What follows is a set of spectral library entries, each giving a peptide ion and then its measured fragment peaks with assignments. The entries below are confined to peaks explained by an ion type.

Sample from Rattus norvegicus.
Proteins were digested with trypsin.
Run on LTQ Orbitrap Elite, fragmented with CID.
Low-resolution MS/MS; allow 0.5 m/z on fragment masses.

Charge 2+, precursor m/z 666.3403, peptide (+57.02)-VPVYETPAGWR
[353.15,8%] b3+
[516.35,8%] b4+
[586.31,22%] y5+
[587.32,10%] y5+ 13C
[588.43,100%] y10++
[645.34,42%] b5+
[657.06,46%] p-H2O++
[687.38,20%] y6+
[746.38,11%] b6+
[816.45,21%] y7+
[979.49,36%] y8+
[980.50,18%] y8+ 13C
[1078.59,25%] y9+
[1079.58,11%] y9+ 13C
[1175.60,16%] y10+
[1176.62,12%] y10+ 13C
Reliability: good